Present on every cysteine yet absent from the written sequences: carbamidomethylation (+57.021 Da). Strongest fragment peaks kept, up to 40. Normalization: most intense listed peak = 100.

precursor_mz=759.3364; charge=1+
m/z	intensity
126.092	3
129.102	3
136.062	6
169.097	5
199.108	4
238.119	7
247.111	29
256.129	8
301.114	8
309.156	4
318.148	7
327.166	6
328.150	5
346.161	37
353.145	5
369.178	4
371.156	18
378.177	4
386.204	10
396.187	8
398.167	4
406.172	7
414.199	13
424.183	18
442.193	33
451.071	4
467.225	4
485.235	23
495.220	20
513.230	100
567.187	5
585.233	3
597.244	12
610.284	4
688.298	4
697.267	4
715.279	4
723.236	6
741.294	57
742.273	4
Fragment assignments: [(513.230, "b6"), (442.193, "b5"), (247.111, "y2"), (485.235, "a6"), (495.220, "b6-18"), (424.183, "b5-18"), (371.156, "internal PSAD"), (414.199, "a5"), (256.129, "b3"), (318.148, "y3"), (327.166, "b4"), (169.097, "b2"), (610.284, "b7"), (688.298, "y7"), (309.156, "b4-18")]
Leading candidate: APSADAPM
Certainty: almost certain
Not ruled out: none in contention
Mods: none
Calculated monoisotopic mass: 758.3269 Da
Precursor mass error: +2.9 ppm
Intensity explained: 57%
Cleavages seen: 7 of 7
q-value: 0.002
Source protein: Glyceraldehyde-3-phosphate dehydrogenase (GAPDH, P04406)
Position in protein: 123-130
Order not shown by the fragments: none

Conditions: Sample: Homo sapiens. Sample conditions: strain: A375; material: melanoma cells; extract: MHC class I immunopeptides (mild acid elution); method: Orbitrap Astral, data dependent acquisition. The spectra come from peptides that were not subjected to protease digestion. The technique used to fragment the peptides was HCD.